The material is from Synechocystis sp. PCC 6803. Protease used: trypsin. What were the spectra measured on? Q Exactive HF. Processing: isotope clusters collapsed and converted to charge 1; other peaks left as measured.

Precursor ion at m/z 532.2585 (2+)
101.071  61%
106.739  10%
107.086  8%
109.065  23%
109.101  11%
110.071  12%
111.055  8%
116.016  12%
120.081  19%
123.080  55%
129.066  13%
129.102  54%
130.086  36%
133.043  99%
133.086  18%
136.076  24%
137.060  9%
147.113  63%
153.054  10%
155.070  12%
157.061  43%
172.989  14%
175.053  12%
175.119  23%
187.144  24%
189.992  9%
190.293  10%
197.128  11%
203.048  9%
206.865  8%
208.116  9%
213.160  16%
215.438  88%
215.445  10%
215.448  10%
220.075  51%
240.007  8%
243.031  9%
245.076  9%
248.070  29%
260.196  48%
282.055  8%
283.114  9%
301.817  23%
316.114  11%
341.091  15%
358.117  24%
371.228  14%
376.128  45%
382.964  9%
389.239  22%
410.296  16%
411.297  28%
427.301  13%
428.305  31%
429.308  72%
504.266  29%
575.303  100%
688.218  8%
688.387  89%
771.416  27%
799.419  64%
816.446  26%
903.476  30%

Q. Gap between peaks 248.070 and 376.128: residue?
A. The peaks are 128.058 apart, matching glutamine (Q) with residue mass 128.059.

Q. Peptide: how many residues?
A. It contains 9 residues.

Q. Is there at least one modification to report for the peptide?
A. Yes, the peptide carries carbamidomethylation on C1.

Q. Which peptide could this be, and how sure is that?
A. C(cam)SQLADELK
Estimated confidence: very high, 99%

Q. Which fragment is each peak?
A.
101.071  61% [Imm-Q]
106.739  10% [unassigned]
107.086  8% [unassigned]
109.065  23% [unassigned]
109.101  11% [unassigned]
110.071  12% [unassigned]
111.055  8% [unassigned]
116.016  12% [unassigned]
120.081  19% [unassigned]
123.080  55% [unassigned]
129.066  13% [unassigned]
129.102  54% [y(1)-H2O]
130.086  36% [y(1)-NH3]
133.043  99% [a(1)]
133.086  18% [unassigned]
136.076  24% [unassigned]
137.060  9% [unassigned]
147.113  63% [y(1)]
153.054  10% [unassigned]
155.070  12% [unassigned]
157.061  43% [unassigned]
172.989  14% [unassigned]
175.053  12% [unassigned]
175.119  23% [unassigned]
187.144  24% [unassigned]
189.992  9% [unassigned]
190.293  10% [unassigned]
197.128  11% [unassigned]
203.048  9% [unassigned]
206.865  8% [unassigned]
208.116  9% [unassigned]
213.160  16% [unassigned]
215.438  88% [unassigned]
215.445  10% [unassigned]
215.448  10% [unassigned]
220.075  51% [a(2)]
240.007  8% [unassigned]
243.031  9% [unassigned]
245.076  9% [internal DE]
248.070  29% [b(2)]
260.196  48% [y(2)]
282.055  8% [unassigned]
283.114  9% [unassigned]
301.817  23% [unassigned]
316.114  11% [internal ADE]
341.091  15% [unassigned]
358.117  24% [b(3)-H2O]
371.228  14% [y(3)-H2O]
376.128  45% [b(3)]
382.964  9% [unassigned]
389.239  22% [y(3)]
410.296  16% [unassigned]
411.297  28% [unassigned]
427.301  13% [unassigned]
428.305  31% [unassigned]
429.308  72% [unassigned]
504.266  29% [y(4)]
575.303  100% [y(5)]
688.218  8% [unassigned]
688.387  89% [y(6)]
771.416  27% [unassigned]
799.419  64% [y(7)-NH3]
816.446  26% [y(7)]
903.476  30% [y(8)]

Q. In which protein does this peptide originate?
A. DNA-directed RNA polymerase subunit beta' (rpoC2, P73334), residues 29 to 37.

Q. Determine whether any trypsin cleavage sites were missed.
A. Count: 0.